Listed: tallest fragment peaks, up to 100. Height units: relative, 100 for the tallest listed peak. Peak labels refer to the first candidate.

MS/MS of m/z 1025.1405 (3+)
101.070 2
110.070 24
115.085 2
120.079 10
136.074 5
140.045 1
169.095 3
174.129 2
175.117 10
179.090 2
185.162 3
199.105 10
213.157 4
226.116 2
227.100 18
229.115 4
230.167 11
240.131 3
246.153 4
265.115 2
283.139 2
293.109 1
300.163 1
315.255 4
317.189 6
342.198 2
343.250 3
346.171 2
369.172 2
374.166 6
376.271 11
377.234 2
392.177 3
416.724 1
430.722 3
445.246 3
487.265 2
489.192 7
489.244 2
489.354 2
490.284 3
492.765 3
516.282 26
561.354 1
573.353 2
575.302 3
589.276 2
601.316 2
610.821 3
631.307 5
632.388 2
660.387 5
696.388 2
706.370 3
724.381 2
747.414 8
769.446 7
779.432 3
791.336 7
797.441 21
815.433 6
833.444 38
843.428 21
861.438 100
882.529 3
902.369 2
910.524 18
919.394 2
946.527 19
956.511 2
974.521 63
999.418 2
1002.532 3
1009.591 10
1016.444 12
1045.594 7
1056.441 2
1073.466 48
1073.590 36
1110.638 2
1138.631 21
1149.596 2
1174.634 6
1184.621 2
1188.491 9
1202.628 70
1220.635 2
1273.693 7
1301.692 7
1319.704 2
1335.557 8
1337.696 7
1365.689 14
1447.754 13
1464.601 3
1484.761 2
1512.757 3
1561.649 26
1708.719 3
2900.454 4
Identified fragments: y1 (175.117) | y2 (246.153) | y3 (317.189) | y4 (445.246) | y5 (516.282) | y6 (631.307) | y7 (791.336) | y8 (919.394) | y9 (1016.444) | y10 (1073.466) | y11 (1188.491) | y12 (1335.557) | y13 (1464.601) | y14 (1561.649) | y15 (1708.719) | b1 (343.250) | b2 (490.284) | b4 (724.381) | b5 (861.438) | b6 (974.521) | b7 (1073.590) | b8 (1202.628) | b9 (1365.689) | b10 (1512.757) | y3-NH3 (300.163) | y8-NH3 (902.369) | y9-NH3 (999.418) | y10-NH3 (1056.441) | b3-CH4SO (573.353) | b4-CH4SO (660.387) | b4-H2O (706.370) | b5-CH4SO (797.441) | b5-H2O (843.428) | b6-CH4SO (910.524) | b6-H2O (956.511) | b7-CH4SO (1009.591) | b8-CH4SO (1138.631) | b8-H2O (1184.621) | b9-CH4SO (1301.692) | a1 (315.255) | a4 (696.388) | a5 (833.444) | a6 (946.527) | a7 (1045.594) | a8 (1174.634) | a9 (1337.696) | a10 (1484.761) | int(LV-CO) (185.162) | int(PE-CO) (199.105) | int(LV) (213.157) | int(PQ) (226.116) | int(PE) (227.100) | int(VE) (229.115) | int(EY-CO) (265.115) | int(GPQ) (283.139) | int(EY) (293.109) | int(LVE) (342.198) | int(FPE) (374.166) | int(VEY) (392.177) | int(PEFD) (489.192) | immonium Q (101.070) | immonium H (110.070) | immonium F (120.079) | immonium Y (136.074) | intact tag (230.167)
Best hit: [+229.1629]-IM[+15.9949]FSHLVEYFPEFDGPQC[+57.0215]DAQAAR
ID confidence: 99%
Modifications: a TMT 6/10/11-plex tag on the N-terminus, oxidation on M2 and carbamidomethylation on C18; Precursor mass error: -10.3 ppm; Cleavages seen: 22 of 23; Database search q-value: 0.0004; Observed mass: 3072.400 Da; Order not fixed by the main ion series: F3-S4

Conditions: The sample material stems from Nematostella vectensis. The study defines the extracellular matrix proteome (matrisome) of the sea anemone Nematostella vectensis and how it changes across life stages. Decellularized mesoglea from planula larvae (3 dpf), primary polyps (10 dpf) and adults was analysed in biological triplicates by TMT9plex quantitative proteomics with high pH fractionation. Conditions of this sample: material: decellularized mesoglea (extracellular matrix). Proteins were cut into peptides with trypsin. Measured on Q Exactive.